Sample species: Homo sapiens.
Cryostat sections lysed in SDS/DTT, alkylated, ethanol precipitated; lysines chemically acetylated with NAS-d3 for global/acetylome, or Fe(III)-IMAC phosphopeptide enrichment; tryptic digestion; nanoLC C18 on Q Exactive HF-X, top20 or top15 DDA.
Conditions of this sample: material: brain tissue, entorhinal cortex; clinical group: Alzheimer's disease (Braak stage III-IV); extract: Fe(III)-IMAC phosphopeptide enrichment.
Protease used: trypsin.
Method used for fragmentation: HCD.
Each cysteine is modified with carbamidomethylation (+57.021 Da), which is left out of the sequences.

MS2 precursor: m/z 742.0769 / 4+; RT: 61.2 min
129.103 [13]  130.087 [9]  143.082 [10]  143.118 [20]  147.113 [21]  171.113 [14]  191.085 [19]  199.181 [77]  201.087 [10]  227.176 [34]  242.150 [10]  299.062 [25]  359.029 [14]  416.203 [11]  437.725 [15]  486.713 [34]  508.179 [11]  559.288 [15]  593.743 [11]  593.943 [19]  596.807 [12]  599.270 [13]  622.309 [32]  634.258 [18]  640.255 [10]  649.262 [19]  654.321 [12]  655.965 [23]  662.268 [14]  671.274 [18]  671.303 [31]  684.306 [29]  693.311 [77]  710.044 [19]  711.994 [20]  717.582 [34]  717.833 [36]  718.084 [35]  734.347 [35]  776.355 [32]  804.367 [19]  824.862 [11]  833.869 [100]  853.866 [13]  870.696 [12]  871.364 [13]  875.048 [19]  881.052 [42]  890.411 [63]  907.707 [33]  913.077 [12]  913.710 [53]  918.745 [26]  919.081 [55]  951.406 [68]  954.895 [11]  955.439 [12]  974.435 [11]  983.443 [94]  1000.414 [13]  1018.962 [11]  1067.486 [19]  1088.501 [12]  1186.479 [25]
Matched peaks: {"y1 +K": 147.113, "y10++": 596.807, "y11++ +D": 654.321, "y13++ +DE": 776.355, "y14++ +D": 833.869, "y15++ +I": 890.411, "y15+++": 593.943, "y17++ +GE": 983.443, "y17+++": 655.965, "y18++ +A": 1018.962, "y19++ +P": 1067.486, "y19+++": 711.994, "y23+++": 870.696, "y24+++ +E": 913.710, "b2 +IL": 227.176, "b9": 1000.414, "b11 +GE": 1186.479, "b11++": 593.743, "y1-H2O": 129.103, "y1-NH3": 130.087, "y7-NH3": 804.367, "y14-H2O++": 824.862, "y17-H2O++": 974.435, "b7-H3PO4": 734.347, "b8-H3PO4++": 416.203, "b11-H3PO4": 1088.501, "a2": 199.181, "parent-H3PO4++++": 717.582, "parent-H3PO4++++ isotope": 717.833, "parent-H3PO4++++ 2nd isotope": 718.084}
Ranking:
1) ILEDHGS(ph)PAGEIDDEDKDKDETETVK 90%
Mods: phosphorylation on S7; Molecular formula: C119H190N31O55P; Precursor error: +0.8 ppm; Share of listed intensity explained: 53%; Protein match: Pericentriolar material 1 protein (PCM1, Q15154); Protein's organism: Homo sapiens; Order taken from the database: D4-S7, G10-E11, D14-E15, K17-V25